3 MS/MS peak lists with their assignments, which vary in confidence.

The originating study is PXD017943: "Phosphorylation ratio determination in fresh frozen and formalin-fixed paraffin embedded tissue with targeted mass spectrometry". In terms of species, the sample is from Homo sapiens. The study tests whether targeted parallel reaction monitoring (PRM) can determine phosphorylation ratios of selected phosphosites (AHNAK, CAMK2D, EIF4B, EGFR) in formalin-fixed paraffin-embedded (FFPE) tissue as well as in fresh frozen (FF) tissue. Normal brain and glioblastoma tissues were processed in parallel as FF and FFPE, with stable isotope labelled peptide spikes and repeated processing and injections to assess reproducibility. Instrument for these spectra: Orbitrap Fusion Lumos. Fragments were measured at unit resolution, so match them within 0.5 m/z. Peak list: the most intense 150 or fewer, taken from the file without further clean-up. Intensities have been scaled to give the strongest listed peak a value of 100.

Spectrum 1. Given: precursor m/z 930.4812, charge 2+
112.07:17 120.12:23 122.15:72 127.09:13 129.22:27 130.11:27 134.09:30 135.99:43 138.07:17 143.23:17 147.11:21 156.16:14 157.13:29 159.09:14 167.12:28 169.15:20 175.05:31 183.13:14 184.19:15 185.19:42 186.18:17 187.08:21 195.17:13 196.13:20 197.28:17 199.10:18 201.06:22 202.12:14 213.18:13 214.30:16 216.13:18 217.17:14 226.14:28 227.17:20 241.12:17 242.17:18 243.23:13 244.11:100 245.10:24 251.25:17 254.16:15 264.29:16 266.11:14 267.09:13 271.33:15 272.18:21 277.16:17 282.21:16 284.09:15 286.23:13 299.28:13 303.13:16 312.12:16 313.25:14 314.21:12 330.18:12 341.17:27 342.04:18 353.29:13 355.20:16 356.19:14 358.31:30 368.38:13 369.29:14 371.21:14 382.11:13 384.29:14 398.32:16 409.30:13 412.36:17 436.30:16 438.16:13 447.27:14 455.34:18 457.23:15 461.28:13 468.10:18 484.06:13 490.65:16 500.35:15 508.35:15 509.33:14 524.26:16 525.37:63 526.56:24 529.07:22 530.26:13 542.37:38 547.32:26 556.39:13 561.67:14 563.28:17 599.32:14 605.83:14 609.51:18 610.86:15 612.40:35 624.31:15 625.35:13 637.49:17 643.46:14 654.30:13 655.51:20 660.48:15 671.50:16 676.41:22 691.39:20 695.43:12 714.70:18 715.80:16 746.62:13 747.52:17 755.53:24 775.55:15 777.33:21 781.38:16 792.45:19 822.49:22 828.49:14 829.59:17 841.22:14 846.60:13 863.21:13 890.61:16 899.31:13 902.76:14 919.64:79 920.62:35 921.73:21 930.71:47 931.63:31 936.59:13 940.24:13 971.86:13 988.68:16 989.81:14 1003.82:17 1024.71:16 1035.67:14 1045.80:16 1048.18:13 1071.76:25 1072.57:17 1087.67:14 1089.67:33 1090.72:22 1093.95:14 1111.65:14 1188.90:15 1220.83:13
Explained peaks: 147.11 = y1, 525.37 = y5, 612.40 = y6, 822.49 = y8, 919.64 = y9, 185.19 = b2, 272.18 = b3, 226.14 = y2-H2O, 508.35 = y5-NH3, 988.68 = y10-H3PO4, 1089.67 = y11-H3PO4, 167.12 = b2-H2O, 254.16 = b3-H2O, 341.17 = b4-H2O, 398.32 = b5-H2O, 455.34 = b6-H2O, 542.37 = b7-H2O, 157.13 = a2, 244.11 = y2 or a3, 526.56 = y5 iso1, 920.62 = y9 iso1, 1090.72 = y11-H3PO4 iso1
Peptide call: ALSSGGSITS(ph)PPLSPALPK, likely; or ALSSGGS(ph)ITSPPLSPALPK, long shot; or ALSSGGSIT(ph)SPPLSPALPK, long shot; or ALSS(ph)GGSITSPPLSPALPK, long shot
Protein match: GRB10-interacting GYF protein 2 (GIGYF2, Q6Y7W6)
Protein's organism: Homo sapiens

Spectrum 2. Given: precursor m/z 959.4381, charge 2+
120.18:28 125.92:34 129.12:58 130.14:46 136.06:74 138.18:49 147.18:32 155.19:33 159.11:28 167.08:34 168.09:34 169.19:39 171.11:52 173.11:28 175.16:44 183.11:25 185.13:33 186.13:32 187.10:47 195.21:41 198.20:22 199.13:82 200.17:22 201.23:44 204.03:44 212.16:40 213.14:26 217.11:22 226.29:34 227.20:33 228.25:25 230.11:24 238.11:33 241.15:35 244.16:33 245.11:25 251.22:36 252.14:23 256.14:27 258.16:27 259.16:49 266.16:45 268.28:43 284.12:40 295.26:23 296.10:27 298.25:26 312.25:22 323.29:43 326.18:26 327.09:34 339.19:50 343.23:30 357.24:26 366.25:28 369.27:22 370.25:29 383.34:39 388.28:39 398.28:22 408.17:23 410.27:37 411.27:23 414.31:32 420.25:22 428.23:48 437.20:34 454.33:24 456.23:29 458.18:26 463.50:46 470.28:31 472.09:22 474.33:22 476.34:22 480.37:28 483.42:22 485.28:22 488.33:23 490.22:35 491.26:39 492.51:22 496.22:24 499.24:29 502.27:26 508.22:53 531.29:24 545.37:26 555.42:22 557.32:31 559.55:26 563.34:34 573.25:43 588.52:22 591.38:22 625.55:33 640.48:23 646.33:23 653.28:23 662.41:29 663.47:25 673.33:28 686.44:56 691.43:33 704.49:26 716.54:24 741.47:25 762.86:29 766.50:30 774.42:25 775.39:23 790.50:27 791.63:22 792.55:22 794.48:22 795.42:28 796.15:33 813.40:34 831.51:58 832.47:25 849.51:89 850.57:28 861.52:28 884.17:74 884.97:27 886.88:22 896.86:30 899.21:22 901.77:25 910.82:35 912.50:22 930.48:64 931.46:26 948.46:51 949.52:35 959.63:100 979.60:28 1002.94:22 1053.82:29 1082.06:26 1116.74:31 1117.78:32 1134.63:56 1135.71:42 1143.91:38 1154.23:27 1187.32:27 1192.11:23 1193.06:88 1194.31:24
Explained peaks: 147.18 = y1, 476.34 = y4, 563.34 = y5, 691.43 = y7, 792.55 = y8, 849.51 = y9, 948.46 = y10, 1134.63 = y11, 741.47 = y14++, 199.13 = b2, 437.20 = b4, 508.22 = b5, 129.12 = y1-H2O, 258.16 = y2-H2O, 774.42 = y8-H2O, 339.19 = b4-H3PO4, 410.27 = b5-H3PO4, 490.22 = b5-H2O, 573.25 = b6-H3PO4, 653.28 = b6-H2O, 686.44 = b7-H3PO4, 171.11 = a2, 910.82 = prec-H3PO4++, 136.06 = imm(Y), 159.11 = imm(W), 850.57 = y9 iso1, 949.52 = y10 iso1, 1135.71 = y11 iso1
Peptide call: TPS(ph)AAYLWVGTGASEAEK, toss-up; or T(ph)PSAAYLWVGTGASEAEK, toss-up
Protein match: Gelsolin (GSN, P06396)
Protein's organism: Homo sapiens

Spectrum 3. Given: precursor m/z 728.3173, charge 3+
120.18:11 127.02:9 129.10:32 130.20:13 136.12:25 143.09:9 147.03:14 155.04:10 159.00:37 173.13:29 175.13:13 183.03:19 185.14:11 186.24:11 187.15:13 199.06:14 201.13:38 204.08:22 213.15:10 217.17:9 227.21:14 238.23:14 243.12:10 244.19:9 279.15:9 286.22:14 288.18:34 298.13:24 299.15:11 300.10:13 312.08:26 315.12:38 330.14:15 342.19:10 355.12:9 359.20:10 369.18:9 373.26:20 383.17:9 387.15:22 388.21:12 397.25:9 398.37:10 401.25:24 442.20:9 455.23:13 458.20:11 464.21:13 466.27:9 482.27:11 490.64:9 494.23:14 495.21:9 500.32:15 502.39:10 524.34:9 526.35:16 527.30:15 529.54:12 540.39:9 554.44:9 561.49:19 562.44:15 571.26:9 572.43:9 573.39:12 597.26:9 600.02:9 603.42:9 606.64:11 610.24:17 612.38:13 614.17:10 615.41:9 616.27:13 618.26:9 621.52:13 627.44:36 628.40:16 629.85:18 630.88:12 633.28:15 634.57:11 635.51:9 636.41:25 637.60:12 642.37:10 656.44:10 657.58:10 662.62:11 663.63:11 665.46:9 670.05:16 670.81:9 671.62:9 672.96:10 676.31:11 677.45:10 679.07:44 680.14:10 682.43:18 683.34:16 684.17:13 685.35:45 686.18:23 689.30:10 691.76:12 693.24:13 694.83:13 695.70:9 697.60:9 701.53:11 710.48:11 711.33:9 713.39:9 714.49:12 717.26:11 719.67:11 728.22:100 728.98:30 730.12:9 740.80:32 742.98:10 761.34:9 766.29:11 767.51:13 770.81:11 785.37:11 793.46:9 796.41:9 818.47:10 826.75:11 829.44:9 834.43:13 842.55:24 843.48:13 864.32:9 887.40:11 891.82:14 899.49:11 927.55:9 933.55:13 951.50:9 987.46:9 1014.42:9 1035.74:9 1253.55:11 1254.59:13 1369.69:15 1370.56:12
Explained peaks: 147.03 = y1, 373.26 = y3, 187.15 = y3++, 540.39 = y4, 1014.42 = y8, 572.43 = y9++, 1369.69 = y11, 685.35 = y11++, 842.55 = y13++, 891.82 = y14++, 927.55 = y15++, 1035.74 = y17++, 201.13 = b2, 330.14 = b3, 401.25 = b4, 500.32 = b5, 129.10 = y1-H2O, 442.20 = y4-H3PO4, 616.27 = y6-H3PO4, 482.27 = b5-H2O, 796.41 = b7-H2O, 173.13 = a2, 136.12 = imm(Y), 159.00 = imm(W), 1370.56 = y11 iso1
Peptide call: LSEAVWQPEEHYSSS(ph)PEK, very likely; or LSEAVWQPEEHYSS(ph)SPEK, long shot
Protein match: DmX-like protein 1 (DMXL1, Q9Y485)
Protein's organism: Homo sapiens